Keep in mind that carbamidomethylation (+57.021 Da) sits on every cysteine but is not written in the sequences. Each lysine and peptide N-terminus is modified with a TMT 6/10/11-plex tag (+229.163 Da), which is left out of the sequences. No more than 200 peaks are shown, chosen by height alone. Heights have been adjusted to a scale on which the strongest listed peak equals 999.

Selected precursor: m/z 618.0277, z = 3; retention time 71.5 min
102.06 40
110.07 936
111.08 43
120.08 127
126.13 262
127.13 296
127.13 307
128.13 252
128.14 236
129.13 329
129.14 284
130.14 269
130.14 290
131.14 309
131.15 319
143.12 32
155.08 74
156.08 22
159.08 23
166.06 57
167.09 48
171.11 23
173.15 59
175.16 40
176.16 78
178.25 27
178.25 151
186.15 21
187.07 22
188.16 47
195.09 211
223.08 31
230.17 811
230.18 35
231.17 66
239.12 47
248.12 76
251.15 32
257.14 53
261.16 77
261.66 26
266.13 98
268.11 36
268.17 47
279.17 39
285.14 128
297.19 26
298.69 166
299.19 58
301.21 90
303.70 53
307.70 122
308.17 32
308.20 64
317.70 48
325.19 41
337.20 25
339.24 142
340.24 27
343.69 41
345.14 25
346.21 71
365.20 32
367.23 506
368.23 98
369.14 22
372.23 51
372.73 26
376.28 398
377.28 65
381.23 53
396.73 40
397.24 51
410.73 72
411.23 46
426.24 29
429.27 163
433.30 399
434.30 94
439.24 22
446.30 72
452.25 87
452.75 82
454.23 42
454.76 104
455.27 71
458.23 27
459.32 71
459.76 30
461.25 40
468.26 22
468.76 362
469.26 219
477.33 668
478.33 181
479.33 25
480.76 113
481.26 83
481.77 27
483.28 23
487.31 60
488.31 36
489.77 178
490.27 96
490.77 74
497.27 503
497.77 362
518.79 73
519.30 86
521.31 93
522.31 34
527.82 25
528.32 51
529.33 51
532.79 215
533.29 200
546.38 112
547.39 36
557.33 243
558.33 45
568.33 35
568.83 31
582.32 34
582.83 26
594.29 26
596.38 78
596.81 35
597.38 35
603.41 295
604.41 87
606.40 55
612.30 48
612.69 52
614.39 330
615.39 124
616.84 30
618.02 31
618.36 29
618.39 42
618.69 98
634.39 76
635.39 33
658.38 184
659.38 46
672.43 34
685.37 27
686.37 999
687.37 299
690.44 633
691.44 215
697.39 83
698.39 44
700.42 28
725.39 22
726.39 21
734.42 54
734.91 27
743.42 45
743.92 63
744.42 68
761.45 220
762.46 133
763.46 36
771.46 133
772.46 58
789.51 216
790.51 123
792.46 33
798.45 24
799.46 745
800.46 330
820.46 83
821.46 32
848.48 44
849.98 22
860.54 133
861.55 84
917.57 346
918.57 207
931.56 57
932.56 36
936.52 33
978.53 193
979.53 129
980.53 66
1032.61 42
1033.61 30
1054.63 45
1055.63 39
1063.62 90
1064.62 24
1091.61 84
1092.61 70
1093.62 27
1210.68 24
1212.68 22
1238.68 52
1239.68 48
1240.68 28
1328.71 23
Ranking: {"HPGLGETGIFHTK": 0.99}
Formula: C79[13C]8H136N20[15N]2O22; Monoisotopic mass: 1851.0409 Da; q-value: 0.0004; Protein: Ferrous iron transport protein B (Dhaf_0292, B8G0U1); Species: Desulfitobacterium hafniense; Order not fixed by the main ion series: P2-G3
Peak labels: Imm-E (102.06), Imm-H (110.07), Imm-H iso1 (111.08), Imm-F (120.08), tag reporter (126.13), tag reporter (127.13), tag reporter (127.13), tag reporter (128.13), tag reporter (128.14), tag reporter (129.13), tag reporter (129.14), tag reporter (130.14), tag reporter (130.14), tag reporter (131.14), tag reporter (131.15), internal-GL-28 (143.12), internal-PG (155.08), internal-TG (159.08), internal-GL (171.11), internal-GE (187.07), intact tag (230.17), intact tag iso1 (231.17), internal-HT (239.12), internal-FH-28 (257.14), b3^2 (261.16), b3^2 iso1 (261.66), internal-PGL (268.17), internal-FH (285.14), y3-18^2 (298.69), y3-18^2 iso1 (299.19), y3^2 (307.70), y3^2 iso1 (308.20), b4^2 (317.70), internal-PGLG (325.19), b5-18^2 (337.20), a1 (339.24), a1 iso1 (340.24), internal-GETG (345.14), b5^2 (346.21), b1 (367.23), b1 iso1 (368.23), y4-18^2 (372.23), y4-18^2 iso1 (372.73), y1 (376.28), y1 iso1 (377.28), y4^2 (381.23), b6^2 (410.73), b6^2 iso1 (411.23), b7-18^2 (452.25), b7-18^2 iso1 (452.75), internal-PGLGE (454.23), y2-18 (459.32), b7^2 (461.25), y2 (477.33), y2 iso1 (478.33), y2 iso2 (479.33), b8-18^2 (480.76), b8-18^2 iso1 (481.26), b8-18^2 iso2 (481.77), b8^2 (489.77), b8^2 iso1 (490.27), b8^2 iso2 (490.77), b3 (521.31), b3 iso1 (522.31), y3-18 (596.38), y3-18 iso1 (597.38), a4 (606.40), y3 (614.39), y3 iso1 (615.39), parent^3 (618.02), parent^3 iso1 (618.36), b4 (634.39), b4 iso1 (635.39), y12-18^2 (734.42), y12-18^2 iso1 (734.91), y12^2 (743.42), y12^2 iso1 (743.92), y4-17 (744.42), y4 (761.45), y4 iso1 (762.46), y4 iso2 (763.46), a6 (792.46), b6 (820.46), b6 iso1 (821.46), y6 (931.56), y6 iso1 (932.56), b8 (978.53), b8 iso1 (979.53), b8 iso2 (980.53), y7 (1032.61), y7 iso1 (1033.61), a9 (1063.62), a9 iso1 (1064.62), b9 (1091.61), b9 iso1 (1092.61), b9 iso2 (1093.62), a10 (1210.68), b10 (1238.68), b10 iso1 (1239.68), b10 iso2 (1240.68)
Likely also present: AQQEIHGAVSGLGK, charge 3, m/z 618.36; its peaks: b2 (429.27), y2 (433.30), y3 (546.38), b3 (557.33), y4 (603.41), b4 (686.37), y5 (690.44), y6 (789.51), b5 (799.46), y7 (860.54), y8 (917.57), b6 (936.52), y9 (1054.63)

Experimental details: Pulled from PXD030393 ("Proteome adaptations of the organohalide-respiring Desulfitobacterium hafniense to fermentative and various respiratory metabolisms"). Origin (species): Desulfitobacterium hafniense DCB-2. Experimental condition: strain: DCB-2; material: cells; extract: OFF-Gel peptide fraction; fraction: 09. Protease: trypsin. Recorded with HCD fragmentation (instrument: Orbitrap Fusion Lumos).